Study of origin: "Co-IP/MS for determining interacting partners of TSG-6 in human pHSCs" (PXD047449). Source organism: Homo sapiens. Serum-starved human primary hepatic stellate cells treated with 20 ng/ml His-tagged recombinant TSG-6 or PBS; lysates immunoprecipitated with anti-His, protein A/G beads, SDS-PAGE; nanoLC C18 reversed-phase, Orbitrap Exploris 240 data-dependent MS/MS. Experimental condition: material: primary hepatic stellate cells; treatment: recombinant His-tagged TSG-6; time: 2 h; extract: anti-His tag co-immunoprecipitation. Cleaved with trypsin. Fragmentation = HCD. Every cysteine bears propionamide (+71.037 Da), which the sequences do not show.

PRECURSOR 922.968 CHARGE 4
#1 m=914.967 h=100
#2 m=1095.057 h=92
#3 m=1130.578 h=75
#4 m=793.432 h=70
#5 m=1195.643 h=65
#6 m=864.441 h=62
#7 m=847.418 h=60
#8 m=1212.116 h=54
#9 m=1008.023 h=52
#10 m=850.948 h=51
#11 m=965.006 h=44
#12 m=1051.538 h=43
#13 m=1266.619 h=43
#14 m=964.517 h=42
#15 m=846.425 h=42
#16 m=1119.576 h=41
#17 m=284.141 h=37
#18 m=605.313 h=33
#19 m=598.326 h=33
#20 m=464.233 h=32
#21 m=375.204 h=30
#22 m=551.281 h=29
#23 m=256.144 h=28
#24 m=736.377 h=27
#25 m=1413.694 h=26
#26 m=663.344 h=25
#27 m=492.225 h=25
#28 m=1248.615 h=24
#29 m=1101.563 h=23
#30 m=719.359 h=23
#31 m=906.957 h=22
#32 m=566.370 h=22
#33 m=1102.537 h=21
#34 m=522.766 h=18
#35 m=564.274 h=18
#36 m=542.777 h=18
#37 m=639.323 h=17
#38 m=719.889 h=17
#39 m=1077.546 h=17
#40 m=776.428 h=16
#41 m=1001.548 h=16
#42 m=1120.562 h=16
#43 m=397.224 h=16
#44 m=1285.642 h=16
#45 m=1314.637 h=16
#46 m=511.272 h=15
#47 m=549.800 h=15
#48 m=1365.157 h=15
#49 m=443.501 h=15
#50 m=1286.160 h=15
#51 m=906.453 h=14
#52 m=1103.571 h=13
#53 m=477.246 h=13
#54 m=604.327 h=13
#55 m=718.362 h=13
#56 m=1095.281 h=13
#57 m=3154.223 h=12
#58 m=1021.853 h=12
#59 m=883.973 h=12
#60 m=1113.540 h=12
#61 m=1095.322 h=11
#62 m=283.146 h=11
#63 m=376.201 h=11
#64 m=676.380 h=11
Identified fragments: {"376.201": "y3", "477.246": "y4", "564.274": "y5", "663.344": "y6", "776.428": "y7", "1001.548": "y9", "549.800": "y10^2", "1195.643": "y11", "598.326": "y11^2", "676.380": "y12^2", "719.889": "y13^2", "793.432": "y14^2", "850.948": "y15^2", "914.967": "y16^2", "964.517": "y17^2", "1008.023": "y18^2", "1051.538": "y19^2", "1095.057": "y20^2", "1130.578": "y21^2", "1212.116": "y22^2", "1285.642": "y23^2", "736.377": "b6", "864.441": "b7", "1119.576": "b10", "1266.619": "b11", "906.453": "y16-17^2", "492.225": "b4-17", "604.327": "b5-18", "605.313": "b5-17", "718.362": "b6-18", "719.359": "b6-17", "846.425": "b7-18", "847.418": "b7-17", "1101.563": "b10-18", "1102.537": "b10-17", "1248.615": "b11-18", "256.144": "int PW-28", "284.141": "int PW", "397.224": "int PWL", "511.272": "int PWLN", "906.957": "y16-17^2 iso1"}
Matches:
1. QPPWLNQPTGFYASSSVQDFSRPPPQLVSTSNR 99%
PTMs: none
Chemical formula: C165H246N46O51
Matched intensity: 77%
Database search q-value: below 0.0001
Taxon: Homo sapiens
Precursor neutral mass: 3687.843 Da